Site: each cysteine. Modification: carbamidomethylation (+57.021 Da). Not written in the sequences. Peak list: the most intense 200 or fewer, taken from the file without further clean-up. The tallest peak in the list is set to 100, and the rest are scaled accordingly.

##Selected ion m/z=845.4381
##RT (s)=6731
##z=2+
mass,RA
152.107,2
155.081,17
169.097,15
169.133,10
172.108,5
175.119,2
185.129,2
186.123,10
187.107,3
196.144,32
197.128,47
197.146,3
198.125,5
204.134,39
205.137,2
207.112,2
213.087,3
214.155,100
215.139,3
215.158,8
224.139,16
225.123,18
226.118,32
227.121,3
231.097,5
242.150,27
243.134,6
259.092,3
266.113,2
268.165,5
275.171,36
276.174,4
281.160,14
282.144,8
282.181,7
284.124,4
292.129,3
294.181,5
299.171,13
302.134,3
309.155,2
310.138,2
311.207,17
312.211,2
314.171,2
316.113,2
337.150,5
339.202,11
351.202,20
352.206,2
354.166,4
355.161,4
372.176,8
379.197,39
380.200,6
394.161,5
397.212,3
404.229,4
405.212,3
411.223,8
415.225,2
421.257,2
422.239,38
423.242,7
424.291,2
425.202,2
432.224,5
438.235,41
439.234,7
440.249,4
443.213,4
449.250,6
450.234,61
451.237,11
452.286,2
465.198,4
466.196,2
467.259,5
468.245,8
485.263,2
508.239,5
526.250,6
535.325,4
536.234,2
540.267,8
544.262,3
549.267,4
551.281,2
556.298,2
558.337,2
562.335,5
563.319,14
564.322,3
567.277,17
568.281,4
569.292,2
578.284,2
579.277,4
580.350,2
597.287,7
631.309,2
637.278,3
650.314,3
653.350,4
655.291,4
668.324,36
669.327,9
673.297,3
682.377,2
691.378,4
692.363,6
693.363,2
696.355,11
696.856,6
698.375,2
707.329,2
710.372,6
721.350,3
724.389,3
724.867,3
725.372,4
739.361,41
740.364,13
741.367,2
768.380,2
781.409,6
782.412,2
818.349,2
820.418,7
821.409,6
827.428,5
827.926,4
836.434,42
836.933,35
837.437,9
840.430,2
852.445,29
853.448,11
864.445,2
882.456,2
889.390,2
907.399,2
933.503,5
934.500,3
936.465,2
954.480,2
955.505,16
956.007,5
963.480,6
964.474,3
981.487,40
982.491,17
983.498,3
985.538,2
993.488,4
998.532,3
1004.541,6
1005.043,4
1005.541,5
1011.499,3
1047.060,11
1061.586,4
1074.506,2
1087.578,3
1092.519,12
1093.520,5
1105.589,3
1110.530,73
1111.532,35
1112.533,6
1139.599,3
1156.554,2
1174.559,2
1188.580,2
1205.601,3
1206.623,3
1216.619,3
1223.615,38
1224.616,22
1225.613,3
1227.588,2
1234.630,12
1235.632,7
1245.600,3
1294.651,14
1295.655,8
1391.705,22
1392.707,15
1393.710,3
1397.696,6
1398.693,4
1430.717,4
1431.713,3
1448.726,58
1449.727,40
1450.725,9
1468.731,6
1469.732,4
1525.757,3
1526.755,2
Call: QIGPALEELATEYAGK [99%]
Modified residues: none | Theoretical neutral mass: 1688.8621 Da | Precursor mass error: -0.3 ppm | Share of listed intensity explained: 77% | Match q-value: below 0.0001 | Protein match: Thioredoxin (trx, Q5LLP8) | Protein positions: 36-51 | Organism: Ruegeria pomeroyi
Identified fragments: 155.08 (internal GP), 169.10 (internal PA), 185.13 (internal AL), 186.12 (y2-H2O), 187.11 (y2-NH3), 204.13 (y2), 205.14 (y2 isotope), 213.09 (internal TE-H2O), 214.16 (a2), 215.14 (internal LE-CO), 215.16 (a2 isotope), 224.14 (b2-H2O), 225.12 (b2-NH3), 226.12 (internal GPA), 227.12 (internal GPA isotope), 231.10 (internal TE), 242.15 (b2), 243.13 (internal LE), 259.09 (internal EE), 268.17 (internal IGP), 275.17 (y3), 276.17 (y3 isotope), 281.16 (b3-H2O), 282.14 (b3-NH3), 282.18 (internal PAL), 284.12 (internal ATE-H2O), 292.13 (internal YAG), 299.17 (b3), 302.13 (internal ATE), 314.17 (internal ALE), 339.20 (internal IGPA), 354.17 (internal LEE-H2O), 372.18 (internal LEE), 379.20 (b4-NH3), 380.20 (b4-NH3 isotope), 394.16 (internal TEY), 411.22 (internal PALE), 438.24 (y4), 439.23 (y4 isotope), 443.21 (internal ALEE), 449.25 (b5-H2O), 450.23 (b5-NH3), 451.24 (b5-NH3 isotope), 465.20 (internal ATEY), 467.26 (b5), 485.26 (internal LEEL), 540.27 (internal PALEE), 549.27 (y5-H2O), 562.34 (b6-H2O), 563.32 (b6-NH3), 564.32 (b6-NH3 isotope), 567.28 (y5), 568.28 (y5 isotope), 580.35 (b6), 650.31 (y6-H2O), 653.35 (internal PALEEL), 668.32 (y6), 669.33 (y6 isotope), 691.38 (b7-H2O), 692.36 (b7-NH3), 693.36 (b7-NH3 isotope), 696.36 (y13++), 696.86 (y13++ isotope), 721.35 (y7-H2O), 724.87 (y14++), 725.37 (y14++ isotope), 739.36 (y7), 740.36 (y7 isotope), 741.37 (y7 2nd isotope), 781.41 (y15++), 820.42 (b8-H2O), 821.41 (b8-NH3), 836.43 (parent-H2O++), 836.93 (parent-H2O++ isotope), 837.44 (parent-H2O++ 2nd isotope), 852.45 (y8), 853.45 (y8 isotope), 933.50 (b9-H2O), 934.50 (b9-H2O isotope), 963.48 (y9-H2O), 981.49 (y9), 982.49 (y9 isotope), 983.50 (y9 2nd isotope), 1004.54 (b10-H2O), 1005.54 (b10-H2O isotope), 1092.52 (y10-H2O), 1093.52 (y10-H2O isotope), 1105.59 (b11-H2O), 1110.53 (y10), 1111.53 (y10 isotope), 1112.53 (y10 2nd isotope), 1205.60 (y11-H2O), 1223.62 (y11), 1224.62 (y11 isotope), 1225.61 (y11 2nd isotope), 1234.63 (b12-H2O), 1235.63 (b12-H2O isotope), 1294.65 (y12), 1295.66 (y12 isotope), 1391.71 (y13), 1392.71 (y13 isotope), 1393.71 (y13 2nd isotope), 1397.70 (b13-H2O), 1398.69 (b13-H2O isotope), 1430.72 (y14-H2O), 1431.71 (y14-H2O isotope), 1448.73 (y14), 1449.73 (y14 isotope), 1450.73 (y14 2nd isotope), 1468.73 (b14-H2O), 1469.73 (b14-H2O isotope), 1525.76 (b15-H2O), 1526.76 (b15-H2O isotope)

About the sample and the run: The study's record names Alteromonas macleodii and Ruegeria pomeroyi DSS-3. Sample conditions: strain: DSS-3; material: cells; medium: glucose + acetate. The enzyme used for digestion was trypsin. Mass spectrometer: Orbitrap Fusion.